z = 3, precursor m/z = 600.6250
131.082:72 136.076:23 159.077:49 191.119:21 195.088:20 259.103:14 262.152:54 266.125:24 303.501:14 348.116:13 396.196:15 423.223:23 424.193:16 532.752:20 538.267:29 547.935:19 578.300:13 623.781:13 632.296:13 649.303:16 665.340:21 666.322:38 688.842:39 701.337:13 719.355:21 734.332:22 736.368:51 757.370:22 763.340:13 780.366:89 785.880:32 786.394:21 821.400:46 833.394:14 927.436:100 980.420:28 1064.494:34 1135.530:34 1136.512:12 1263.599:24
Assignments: y2 (262.152) | y4 (538.267) | y5 (666.322) | y6 (780.366) | y7 (927.436) | y8 (1064.494) | y8++ (532.752) | y9 (1135.530) | y10 (1263.599) | y10++ (632.296) | y11++ (688.842) | y12++ (757.370) | y13++ (785.880) | y14++ (821.400) | y14+++ (547.935) | b2 (159.077) | b5 (424.193) | b7 (665.340) | b8 (736.368) | y5-NH3 (649.303) | y6-NH3 (763.340) | y10-NH3++ (623.781) | b8-NH3 (719.355) | a2 (131.082) | int. GH (195.088) | int. AGH (266.125)
Putative peptide: SAAGHLQAHFNQFESR (confidence 99%)
PTMs: none | Chemical formula: C78H114N26O24 | Mass error: +1.8 ppm | Matched intensity: 79% | Bonds covered: 12 of 15 | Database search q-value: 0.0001 | Order not shown by the fragments: S1-A2, F13-E14, S15-R16

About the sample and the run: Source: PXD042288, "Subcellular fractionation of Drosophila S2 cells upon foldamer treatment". The sample was prepared from Drosophila melanogaster. Recorded for this sample: material: cultured cells; medium: Schneider's Drosophila medium; time: 48 h. Proteolysis: trypsin. Instrument: Q Exactive HF, HCD.